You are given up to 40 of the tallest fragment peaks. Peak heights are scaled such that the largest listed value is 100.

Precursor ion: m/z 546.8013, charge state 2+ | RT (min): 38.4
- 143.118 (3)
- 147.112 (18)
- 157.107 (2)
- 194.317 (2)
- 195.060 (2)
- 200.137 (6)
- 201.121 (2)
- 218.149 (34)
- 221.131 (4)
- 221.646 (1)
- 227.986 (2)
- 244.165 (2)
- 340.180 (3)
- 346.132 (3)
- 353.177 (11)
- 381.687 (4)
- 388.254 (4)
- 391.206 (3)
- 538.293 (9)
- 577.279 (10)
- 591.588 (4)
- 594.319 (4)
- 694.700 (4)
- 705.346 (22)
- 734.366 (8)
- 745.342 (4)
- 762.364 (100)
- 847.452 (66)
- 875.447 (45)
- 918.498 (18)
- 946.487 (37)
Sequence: RFSWQGIAK, 99%
Mods: none | Theoretical neutral mass: 1091.5876 Da | Error: +0.4 ppm | Intensity explained: 88% | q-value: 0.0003 | Stretches of unproven order: R1-S3
Annotated peaks:
| m/z | ion |
|---|---|
| 147.11 | y1 |
| 200.14 | y2-H2O |
| 201.12 | y2-NH3 |
| 218.15 | y2 |
| 353.18 | b5++ |
| 381.69 | b6++ |
| 388.25 | y4 |
| 391.21 | b3 |
| 538.29 | precursor-NH3++ |
| 577.28 | b4 |
| 705.35 | b5 |
| 734.37 | a6 |
| 745.34 | b6-NH3 |
| 762.36 | b6 |
| 847.45 | a7 |
| 875.45 | b7 |
| 946.49 | b8 |

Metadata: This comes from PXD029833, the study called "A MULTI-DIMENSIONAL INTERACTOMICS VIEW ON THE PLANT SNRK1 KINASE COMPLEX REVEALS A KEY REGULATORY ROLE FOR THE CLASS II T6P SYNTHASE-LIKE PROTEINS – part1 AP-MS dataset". Derived from Arabidopsis thaliana. Cleaved with trypsin.